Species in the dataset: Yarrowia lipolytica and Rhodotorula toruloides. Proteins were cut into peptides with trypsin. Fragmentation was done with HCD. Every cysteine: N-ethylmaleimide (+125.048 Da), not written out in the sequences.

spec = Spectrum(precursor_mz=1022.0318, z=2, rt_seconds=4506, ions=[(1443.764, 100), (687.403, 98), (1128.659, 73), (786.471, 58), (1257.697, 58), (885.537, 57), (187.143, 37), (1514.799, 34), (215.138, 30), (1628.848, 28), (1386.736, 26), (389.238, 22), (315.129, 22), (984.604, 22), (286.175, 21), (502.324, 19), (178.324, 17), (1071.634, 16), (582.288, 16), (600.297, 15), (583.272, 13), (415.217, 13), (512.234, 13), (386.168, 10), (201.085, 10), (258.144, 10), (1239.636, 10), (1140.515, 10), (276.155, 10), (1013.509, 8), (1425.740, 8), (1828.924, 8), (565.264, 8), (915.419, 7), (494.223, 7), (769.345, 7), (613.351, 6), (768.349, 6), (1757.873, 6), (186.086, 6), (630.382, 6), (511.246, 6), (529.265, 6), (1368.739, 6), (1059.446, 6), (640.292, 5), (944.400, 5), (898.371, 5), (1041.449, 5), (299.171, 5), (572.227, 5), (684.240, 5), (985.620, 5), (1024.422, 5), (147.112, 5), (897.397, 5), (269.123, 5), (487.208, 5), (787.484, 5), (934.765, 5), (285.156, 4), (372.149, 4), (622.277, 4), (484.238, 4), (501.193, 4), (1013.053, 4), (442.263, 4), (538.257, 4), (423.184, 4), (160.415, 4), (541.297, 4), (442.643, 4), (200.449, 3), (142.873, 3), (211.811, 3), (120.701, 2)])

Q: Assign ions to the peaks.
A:
m/z 147.112: y1
m/z 186.086: NA internal
m/z 187.143: a2
m/z 201.085: AE internal
m/z 215.138: b2
m/z 258.144: y2-H2O
m/z 276.155: y2
m/z 285.156: VGQ internal
m/z 286.175: b3
m/z 299.171: GQL internal
m/z 315.129: AEN internal
m/z 372.149: ENAG internal
m/z 386.168: AENA internal
m/z 389.238: y3
m/z 415.217: b4
m/z 502.324: y4
m/z 511.246: b5-H2O
m/z 512.234: b5-NH3
m/z 529.265: b5
m/z 582.288: b6-H2O
m/z 583.272: b6-NH3
m/z 600.297: b6
m/z 613.351: y5-NH3
m/z 630.382: y5
m/z 640.292: b7-NH3
m/z 687.403: y6
m/z 768.349: b8-H2O
m/z 769.345: b8-NH3
m/z 786.471: y7
m/z 885.537: y8
m/z 897.397: b9-H2O
m/z 898.371: b9-NH3
m/z 984.604: y9
m/z 1013.509: precursor-NH3 2+
m/z 1041.449: b11-H2O
m/z 1059.446: b11
m/z 1071.634: y10
m/z 1128.659: y11
m/z 1140.515: b12-H2O
m/z 1257.697: y12
m/z 1368.739: y13-H2O
m/z 1386.736: y13
m/z 1425.740: y14-H2O
m/z 1443.764: y14
m/z 1514.799: y15
m/z 1628.848: y16
m/z 1757.873: y17
m/z 1828.924: y18

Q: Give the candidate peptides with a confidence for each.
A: TIAENAGEEGSVVVGQLLEK
Match confidence: near certain